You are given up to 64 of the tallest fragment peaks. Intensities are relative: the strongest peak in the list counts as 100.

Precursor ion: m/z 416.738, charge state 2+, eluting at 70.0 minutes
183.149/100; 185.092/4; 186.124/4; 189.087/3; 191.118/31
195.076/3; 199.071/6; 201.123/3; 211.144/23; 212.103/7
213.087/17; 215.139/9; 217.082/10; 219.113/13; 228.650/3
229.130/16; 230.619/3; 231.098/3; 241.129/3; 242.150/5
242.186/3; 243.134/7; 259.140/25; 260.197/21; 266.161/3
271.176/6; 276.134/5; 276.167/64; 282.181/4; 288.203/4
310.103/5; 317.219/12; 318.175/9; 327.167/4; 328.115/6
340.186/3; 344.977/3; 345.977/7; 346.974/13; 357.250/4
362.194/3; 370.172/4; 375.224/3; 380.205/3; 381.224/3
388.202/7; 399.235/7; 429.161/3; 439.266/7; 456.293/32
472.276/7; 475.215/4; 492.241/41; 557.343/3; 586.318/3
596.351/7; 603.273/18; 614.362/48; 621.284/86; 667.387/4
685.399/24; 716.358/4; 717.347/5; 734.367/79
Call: FAGTPALR
Confidence in the match: 0.99
Monoisotopic mass: 831.4603 Da
Intensity explained: 22%
Bond coverage: 5 of 7
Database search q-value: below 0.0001
From protein: Iron-sulfur cluster-binding protein (CT0322, Q8KFK4)
Protein positions: 284-291
Neutral mass: 831.461 Da
Stretches of unproven order: P5-A6, L7-R8
Annotated peaks: y6 (614.362), y4 (456.293), a2 (191.118), y7 (685.399), b2 (219.113), y4-17 (439.266), y6-18 (596.351), y2-17 (271.176), b3 (276.134), y7-18 (667.387), y2 (288.203), internal AGTP (327.167), internal PAL (282.181), y4(2+) (228.650), y5 (557.343)
Probably co-isolated: HKNPWNPDIK/3 at m/z 416.89, with y2 (260.197), b2 (266.161), y3 (375.224), b3 (380.205), y4 (472.276), y5 (586.318)

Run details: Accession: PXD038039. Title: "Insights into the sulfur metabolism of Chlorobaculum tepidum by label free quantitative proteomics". The sample was prepared from Chlorobaculum tepidum TLS. Sample conditions: material: whole cell lysate; time: 20 hours post incubation. Digestion: trypsin. Peptides were fragmented with HCD.